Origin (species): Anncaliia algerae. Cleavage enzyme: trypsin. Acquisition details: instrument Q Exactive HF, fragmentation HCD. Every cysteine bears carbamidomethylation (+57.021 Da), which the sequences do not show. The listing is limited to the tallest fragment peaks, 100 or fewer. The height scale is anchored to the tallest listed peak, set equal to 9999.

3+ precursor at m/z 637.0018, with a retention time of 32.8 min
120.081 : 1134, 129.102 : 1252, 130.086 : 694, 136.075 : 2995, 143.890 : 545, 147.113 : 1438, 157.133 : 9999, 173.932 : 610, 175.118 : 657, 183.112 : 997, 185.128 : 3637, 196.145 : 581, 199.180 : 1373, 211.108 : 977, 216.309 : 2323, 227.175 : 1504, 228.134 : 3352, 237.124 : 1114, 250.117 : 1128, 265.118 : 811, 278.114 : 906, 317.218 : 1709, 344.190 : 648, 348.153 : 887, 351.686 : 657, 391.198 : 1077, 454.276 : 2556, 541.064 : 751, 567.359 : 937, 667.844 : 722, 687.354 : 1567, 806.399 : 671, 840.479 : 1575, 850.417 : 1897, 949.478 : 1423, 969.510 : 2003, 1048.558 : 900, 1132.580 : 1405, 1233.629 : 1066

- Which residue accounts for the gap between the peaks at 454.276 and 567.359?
  A residue mass of 113.084, that of leucine or isoleucine (L/I), matches the observed gap of 113.083.

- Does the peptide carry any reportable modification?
  No reportable modification.

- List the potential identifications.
  AILNYTTYECLIHGLK [0.99]

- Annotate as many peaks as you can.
  147.113 is y1, 317.218 is y3, 454.276 is y4, 567.359 is y5, 840.479 is y7, 969.510 is y8, 1132.580 is y9, 1233.629 is y10, 667.844 is y11++, 806.399 is y13++, 185.128 is b2, 129.102 is y1-H2O, 130.086 is y1-NH3, 157.133 is a2, 199.180 is int. IL-CO, 227.175 is int. IL, 228.134 is int. LN, 237.124 is int. YT-CO, 250.117 is int. NY-CO, 265.118 is int. YT, 278.114 is int. NY, 391.198 is int. LNY, 136.075 is imm Y